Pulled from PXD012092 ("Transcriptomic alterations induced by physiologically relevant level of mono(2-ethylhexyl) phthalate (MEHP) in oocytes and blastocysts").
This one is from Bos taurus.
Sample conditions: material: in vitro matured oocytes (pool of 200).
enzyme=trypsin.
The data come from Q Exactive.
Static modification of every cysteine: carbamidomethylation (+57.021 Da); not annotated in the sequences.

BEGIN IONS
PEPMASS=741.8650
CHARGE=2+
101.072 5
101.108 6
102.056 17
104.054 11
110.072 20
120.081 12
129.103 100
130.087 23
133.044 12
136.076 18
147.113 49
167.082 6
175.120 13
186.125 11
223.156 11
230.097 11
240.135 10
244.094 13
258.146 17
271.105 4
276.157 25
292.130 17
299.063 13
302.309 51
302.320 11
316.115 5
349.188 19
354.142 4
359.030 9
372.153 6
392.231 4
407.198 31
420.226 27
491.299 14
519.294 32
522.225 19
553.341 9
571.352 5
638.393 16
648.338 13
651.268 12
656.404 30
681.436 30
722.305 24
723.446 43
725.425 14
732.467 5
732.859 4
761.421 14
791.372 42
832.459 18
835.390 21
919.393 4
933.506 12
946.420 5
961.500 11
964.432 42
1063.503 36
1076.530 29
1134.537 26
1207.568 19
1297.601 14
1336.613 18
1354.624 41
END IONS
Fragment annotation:
147.113  y1
276.157  y2
407.198  y3
522.225  y4
651.268  y5
722.305  y6
835.390  y7
964.432  y8
1063.503  y9
1134.537  y10
1297.601  y11
1354.624  y12
186.125  b2
349.188  b3
420.226  b4
519.294  b5
648.338  b6
761.421  b7
832.459  b8
961.500  b9
1076.530  b10
1207.568  b11
1336.613  b12
129.103  y1-H2O
130.087  y1-NH3
258.146  y2-H2O
946.420  y8-H2O
101.108  a1
392.231  a4
491.299  a5
933.506  a9
732.859  parent-H2O^2
292.130  internal-GYA
316.115  internal-AED
102.056  immonium E
104.054  immonium M
136.076  immonium Y
Rank 1: KGYAVELAEDMEK (0.99)
Formula: C64H103N15O23S
Calculated mass: 1481.7072 Da
Explained intensity: 66%
Bond coverage: 12 of 12
Precursor neutral mass: 1481.715 Da